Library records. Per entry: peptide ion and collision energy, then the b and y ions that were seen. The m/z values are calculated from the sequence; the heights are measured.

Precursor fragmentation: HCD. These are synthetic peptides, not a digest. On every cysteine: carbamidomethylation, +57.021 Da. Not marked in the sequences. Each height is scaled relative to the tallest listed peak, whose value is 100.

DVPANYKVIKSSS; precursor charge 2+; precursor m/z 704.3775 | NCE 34
597.3299 ... 100 <y11++>
408.2089 ... 30 <y4>
521.2930 ... 14 <y5>
215.1026 ... 13 <b2>
748.4564 ... 13 <y7>
620.3614 ... 12 <y6>
548.8035 ... 11 <y10++>
1193.6525 ... 11 <y11>
513.2849 ... 10 <y9++>
193.0819 ... 9 <y2>
1025.5626 ... 8 <y9>
911.5197 ... 7 <y8>
280.1139 ... 5 <y3>
312.1554 ... 5 <b3>
1096.5997 ... 5 <y10>
887.4622 ... 4 <b8>
646.8641 ... 3 <y12++>
106.0499 ... 2 <y1>
456.2635 ... 2 <y8++>
660.2988 ... 2 <b6>
1000.5462 ... 2 <b9>

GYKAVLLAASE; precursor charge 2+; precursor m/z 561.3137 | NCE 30
235.0925 ... 100 <y2>
148.0604 ... 43 <y1>
816.4978 ... 30 <b8>
745.4607 ... 25 <b7>
632.3766 ... 20 <b6>
887.5349 ... 18 <b9>
408.7525 ... 14 <b8++>
519.2925 ... 14 <b5>
306.1296 ... 12 <y3>
420.2242 ... 10 <b4>
377.1667 ... 7 <y4>
373.2340 ... 5 <b7++>
490.2508 ... 4 <y5>
349.1870 ... 3 <b3>
603.3348 ... 3 <y6>
974.5670 ... 3 <b10>
221.0921 ... 2 <b2>
444.2711 ... 2 <b9++>
487.7871 ... 2 <b10++>
901.5353 ... 1 <y9>

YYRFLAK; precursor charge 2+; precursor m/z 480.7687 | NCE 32
814.4246 ... 100 <b6>
147.1128 ... 73 <y1>
743.3875 ... 69 <b5>
218.1499 ... 40 <y2>
797.4669 ... 31 <y6>
630.3035 ... 29 <b4>
634.4035 ... 24 <y5>
483.2350 ... 22 <b3>
399.2371 ... 5 <y6++>
478.3024 ... 5 <y4>
315.6554 ... 3 <b4++>
327.1339 ... 3 <b2>
331.2340 ... 3 <y3>
372.1974 ... 2 <b5++>

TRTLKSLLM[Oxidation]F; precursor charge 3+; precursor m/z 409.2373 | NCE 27
457.2951 ... 100 <b8++>
166.0863 ... 78 <y1>
400.7531 ... 63 <b7++>
472.2878 ... 49 <b4>
600.3828 ... 27 <b5>
359.2037 ... 14 <b3>
313.1216 ... 12 <y2>
530.8128 ... 12 <b9++>
800.4988 ... 10 <b7>
258.1561 ... 6 <b2>
687.4148 ... 6 <b6>
300.6950 ... 4 <b5++>
344.2110 ... 4 <b6++>

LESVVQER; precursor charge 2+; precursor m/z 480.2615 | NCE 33
717.3890 ... 100 <y6>
531.2885 ... 26 <y4>
846.4316 ... 22 <y7>
243.1339 ... 20 <b2>
432.2201 ... 13 <y3>
630.3569 ... 11 <y5>
175.1190 ... 8 <y1>
330.1660 ... 5 <b3>
304.1616 ... 3 <y2>

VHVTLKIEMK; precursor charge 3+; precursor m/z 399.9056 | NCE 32
237.1346 ... 100 <b2>
147.1128 ... 67 <y1>
278.1533 ... 61 <y2>
520.2800 ... 41 <y4>
336.2030 ... 23 <b3>
407.1959 ... 23 <y3>
862.5067 ... 22 <y7>
648.3749 ... 21 <y5>
437.2507 ... 18 <b4>
550.3348 ... 16 <b5>
549.8206 ... 13 <y9++>
761.4590 ... 13 <y6>
481.2912 ... 10 <y8++>
431.7570 ... 8 <y7++>
961.5751 ... 4 <y8>

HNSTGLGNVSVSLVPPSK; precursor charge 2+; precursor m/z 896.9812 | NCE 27
428.2504 ... 100 <y4>
1365.7122 ... 65 <b14>
252.1091 ... 11 <b2>
1541.8534 ... 9 <y16>
1266.6437 ... 8 <b13>
331.1976 ... 6 <y3>
880.4272 ... 6 <b9>
527.3188 ... 5 <y5>
610.2944 ... 5 <b6>
1183.6681 ... 5 <y12>
913.5353 ... 4 <y9>
339.1411 ... 3 <b3>
1066.5276 ... 3 <b11>
1353.7737 ... 3 <y14>
1454.8213 ... 3 <y15>
440.1888 ... 2 <b4>
727.4349 ... 2 <y7>
1153.5596 ... 2 <b12>
577.2834 ... 1 <b12++>
967.4592 ... 1 <b10>
1012.6037 ... 1 <y10>
1296.7522 ... 1 <y13>
1655.8962 ... 1 <y17>

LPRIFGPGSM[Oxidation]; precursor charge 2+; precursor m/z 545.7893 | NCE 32
166.0532 ... 100 <y1>
684.4191 ... 98 <b6>
838.4934 ... 85 <b8>
627.3977 ... 65 <b5>
407.1595 ... 63 <y4>
925.5254 ... 63 <b9>
253.0853 ... 60 <y2>
464.1810 ... 59 <y5>
489.2473 ... 38 <y9++>
367.2452 ... 29 <b3>
977.4873 ... 28 <y9>
480.3293 ... 21 <b4>
880.4346 ... 15 <y8>
611.2494 ... 10 <y6>
310.1067 ... 8 <y3>
463.2664 ... 6 <b9++>
781.4719 ... 6 <b7>
211.1441 ... 3 <b2>
419.7503 ... 3 <b8++>
724.3334 ... 3 <y7>
342.7132 ... 2 <b6++>
391.2396 ... 2 <b7++>